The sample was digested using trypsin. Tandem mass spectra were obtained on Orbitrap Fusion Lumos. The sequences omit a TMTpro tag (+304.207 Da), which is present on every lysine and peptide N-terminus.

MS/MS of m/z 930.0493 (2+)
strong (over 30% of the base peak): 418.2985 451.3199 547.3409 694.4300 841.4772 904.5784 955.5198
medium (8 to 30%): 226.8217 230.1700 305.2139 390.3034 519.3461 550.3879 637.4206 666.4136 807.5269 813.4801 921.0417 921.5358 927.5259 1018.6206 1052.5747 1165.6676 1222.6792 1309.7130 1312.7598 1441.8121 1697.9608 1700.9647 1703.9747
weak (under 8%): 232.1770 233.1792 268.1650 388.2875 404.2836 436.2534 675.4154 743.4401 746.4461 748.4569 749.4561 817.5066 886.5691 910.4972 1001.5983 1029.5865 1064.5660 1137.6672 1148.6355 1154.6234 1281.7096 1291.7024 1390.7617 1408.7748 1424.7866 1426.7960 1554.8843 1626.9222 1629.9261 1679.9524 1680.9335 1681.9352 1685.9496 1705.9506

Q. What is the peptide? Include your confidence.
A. LEFFNPLGSVK
Assignment confidence: secure, 99%
Runners-up: none found

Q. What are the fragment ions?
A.
m/z 268.1650: int. PLG
m/z 305.2139: tag ion
m/z 390.3034: a1
m/z 418.2985: b1
m/z 451.3199: y1
m/z 519.3461: a2
m/z 547.3409: b2
m/z 550.3879: y2
m/z 637.4206: y3
m/z 666.4136: a3
m/z 807.5269: y5
m/z 813.4801: a4
m/z 841.4772: b4
m/z 886.5691: y6-H2O
m/z 904.5784: y6
m/z 921.0417: precursor-H2O(2+)
m/z 921.5358: precursor-NH3(2+)
m/z 927.5259: a5
m/z 955.5198: b5
m/z 1001.5983: y7-NH3
m/z 1018.6206: y7
m/z 1052.5747: b6
m/z 1137.6672: a7
m/z 1148.6355: b7-NH3
m/z 1165.6676: b7
m/z 1222.6792: b8
m/z 1281.7096: a9
m/z 1291.7024: b9-H2O
m/z 1309.7130: b9
m/z 1312.7598: y9
m/z 1390.7617: b10-H2O
m/z 1408.7748: b10
m/z 1424.7866: y10-NH3
m/z 1441.8121: y10

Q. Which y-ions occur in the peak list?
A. y1, y2, y3, y5, y6, y7, y9 and y10.

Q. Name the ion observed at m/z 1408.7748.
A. The peak at m/z 1408.7748 is assigned to b10, which represents the first 10 residues (LEFFNPLGSV), charge 1+.

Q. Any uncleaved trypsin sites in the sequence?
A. No site was missed.

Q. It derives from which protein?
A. cysteine synthase (Bd1710, Q6MMC6), residues 34 to 44.